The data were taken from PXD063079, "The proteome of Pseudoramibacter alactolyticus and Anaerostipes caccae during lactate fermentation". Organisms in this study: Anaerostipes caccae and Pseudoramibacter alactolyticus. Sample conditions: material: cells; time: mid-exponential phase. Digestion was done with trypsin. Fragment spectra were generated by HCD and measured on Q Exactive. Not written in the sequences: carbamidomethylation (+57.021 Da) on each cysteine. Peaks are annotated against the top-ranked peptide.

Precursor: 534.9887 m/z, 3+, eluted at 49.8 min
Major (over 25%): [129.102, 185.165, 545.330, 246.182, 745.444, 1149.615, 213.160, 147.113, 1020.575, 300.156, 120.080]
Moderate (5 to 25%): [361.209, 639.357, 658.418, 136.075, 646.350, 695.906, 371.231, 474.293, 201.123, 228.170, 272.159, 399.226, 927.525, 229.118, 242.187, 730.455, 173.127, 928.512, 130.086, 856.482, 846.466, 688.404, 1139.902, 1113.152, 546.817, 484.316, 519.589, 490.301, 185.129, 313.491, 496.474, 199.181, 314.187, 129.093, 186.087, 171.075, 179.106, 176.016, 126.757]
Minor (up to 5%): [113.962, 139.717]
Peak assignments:
| m/z | ion |
|---|---|
| 147.113 | y1 +K |
| 246.182 | y2 +V |
| 361.209 | y3 +D |
| 474.293 | y4 +L |
| 545.330 | y5 +A |
| 658.418 | y6 +L |
| 745.444 | y7 +S |
| 1020.575 | y9 +FQ |
| 1149.615 | y10 +E |
| 639.357 | y11++ +K |
| 695.906 | y12++ +L |
| 213.160 | b2 +VL |
| 730.455 | b6 |
| 129.102 | y1-H2O |
| 130.086 | y1-NH3 |
| 228.170 | y2-H2O |
| 856.482 | y8-NH3 |
| 927.525 | b8-H2O |
| 928.512 | b8-NH3 |
| 185.165 | a2 |
| 173.127 | int SL-CO |
| 185.129 | int LA |
| 201.123 | int SL |
| 229.118 | int LD |
| 242.187 | int LK |
| 272.159 | int SLA |
| 300.156 | int ALD |
| 371.231 | int LKE |
| 399.226 | int ALDV |
| 484.316 | int LLKE |
| 120.080 | F immonium |
Peptide candidates:
  VLLKEFQSLALDVK | 99%
Chemical formula: C75H127N17O21; Theoretical neutral mass: 1601.9392 Da; Matched intensity: 83%; Bond coverage: 12 of 13; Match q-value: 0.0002; Protein: DNA-directed RNA polymerase subunit beta (rpoB, B0MHE5); Organism: Anaerostipes caccae; Precursor neutral mass: 1601.944 Da; Order taken from the database: V1-L2